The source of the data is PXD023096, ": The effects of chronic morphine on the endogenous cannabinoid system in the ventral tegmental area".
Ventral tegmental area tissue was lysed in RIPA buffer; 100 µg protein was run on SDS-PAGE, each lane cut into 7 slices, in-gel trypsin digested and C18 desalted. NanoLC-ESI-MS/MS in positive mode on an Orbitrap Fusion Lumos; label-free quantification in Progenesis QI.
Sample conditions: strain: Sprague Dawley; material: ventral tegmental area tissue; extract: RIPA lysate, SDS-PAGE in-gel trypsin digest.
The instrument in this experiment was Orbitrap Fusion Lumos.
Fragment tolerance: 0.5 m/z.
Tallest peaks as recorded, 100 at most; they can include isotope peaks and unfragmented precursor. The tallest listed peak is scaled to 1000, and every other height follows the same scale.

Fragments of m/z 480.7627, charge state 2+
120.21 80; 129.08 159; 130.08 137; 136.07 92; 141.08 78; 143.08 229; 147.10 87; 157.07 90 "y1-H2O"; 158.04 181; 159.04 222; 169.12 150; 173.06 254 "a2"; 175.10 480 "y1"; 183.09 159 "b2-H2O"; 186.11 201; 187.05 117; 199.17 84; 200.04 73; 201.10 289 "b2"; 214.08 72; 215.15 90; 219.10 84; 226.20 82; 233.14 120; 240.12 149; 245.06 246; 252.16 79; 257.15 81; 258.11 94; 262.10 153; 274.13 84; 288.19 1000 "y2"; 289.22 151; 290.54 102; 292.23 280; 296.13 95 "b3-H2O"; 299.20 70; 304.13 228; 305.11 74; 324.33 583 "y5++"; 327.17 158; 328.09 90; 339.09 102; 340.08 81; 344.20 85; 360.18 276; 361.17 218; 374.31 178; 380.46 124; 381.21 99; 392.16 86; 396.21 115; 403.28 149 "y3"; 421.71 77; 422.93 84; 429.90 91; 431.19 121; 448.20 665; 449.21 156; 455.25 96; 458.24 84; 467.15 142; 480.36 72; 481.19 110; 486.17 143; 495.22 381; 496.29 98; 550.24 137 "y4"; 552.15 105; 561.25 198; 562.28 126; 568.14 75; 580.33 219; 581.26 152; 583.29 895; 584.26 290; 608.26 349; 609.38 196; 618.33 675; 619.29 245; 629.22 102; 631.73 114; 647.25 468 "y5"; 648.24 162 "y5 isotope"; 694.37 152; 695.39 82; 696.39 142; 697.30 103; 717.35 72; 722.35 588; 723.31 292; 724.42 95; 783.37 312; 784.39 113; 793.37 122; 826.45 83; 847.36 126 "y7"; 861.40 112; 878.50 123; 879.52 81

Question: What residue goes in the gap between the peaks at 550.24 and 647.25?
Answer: The gap equals 97.01 and corresponds to proline (P), which has a residue mass of 97.05.

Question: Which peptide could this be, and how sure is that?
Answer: LSLPM(ox)DIR, high, 99%

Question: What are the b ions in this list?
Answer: b2.

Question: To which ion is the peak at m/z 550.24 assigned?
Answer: That's y4 at m/z 550.24, in other words the last 4 residues (MDIR), charge 1+.

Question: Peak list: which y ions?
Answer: y1, y2, y3, y4, y5 and y7.

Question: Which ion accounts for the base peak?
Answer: m/z 288.19 is identified as y2, representing the last 2 residues (IR), charge 1+.